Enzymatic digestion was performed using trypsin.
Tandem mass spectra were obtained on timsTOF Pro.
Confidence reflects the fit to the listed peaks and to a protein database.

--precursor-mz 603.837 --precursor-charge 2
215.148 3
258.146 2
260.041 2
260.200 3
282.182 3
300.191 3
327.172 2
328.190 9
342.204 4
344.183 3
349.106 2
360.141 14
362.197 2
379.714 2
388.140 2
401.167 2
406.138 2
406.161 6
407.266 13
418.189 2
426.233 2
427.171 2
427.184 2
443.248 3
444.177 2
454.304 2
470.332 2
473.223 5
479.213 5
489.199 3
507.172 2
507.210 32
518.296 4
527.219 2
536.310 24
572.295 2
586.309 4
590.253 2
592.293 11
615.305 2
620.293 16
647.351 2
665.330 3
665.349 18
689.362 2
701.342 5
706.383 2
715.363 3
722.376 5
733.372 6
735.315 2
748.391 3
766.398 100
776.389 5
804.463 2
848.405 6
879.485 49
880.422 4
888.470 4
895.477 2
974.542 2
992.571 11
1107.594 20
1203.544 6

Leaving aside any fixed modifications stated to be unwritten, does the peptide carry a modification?
No modifications to list.

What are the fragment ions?
766.398  y6
879.485  y7
507.210  int(TEEF)
536.310  y4
1107.594  y9
665.349  y5
360.141  int(TEE)
407.266  y3
992.571  y8
328.190  b3
406.161  int(EEF)
473.223  int(ITEE)
342.204  int(DII)
518.296  y4-H2O
443.248  int(DIIT)
748.391  y6-H2O
300.191  a3
344.183  int(ITE)
260.200  y2
647.351  y5-H2O
974.542  y8-H2O

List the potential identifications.
VDIITEEFIK
Reliability: near certain, 99%

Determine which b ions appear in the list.
b3.

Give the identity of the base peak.
What appears at m/z 766.398 is y6, namely the last 6 residues (TEEFIK), charge 1+.

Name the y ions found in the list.
y2, y3, y4, y5, y6, y7, y8 and y9.

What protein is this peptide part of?
Glycerophosphodiester phosphodiesterase, putative (PBANKA_1035900, A0A509AK79), residues 400 to 409.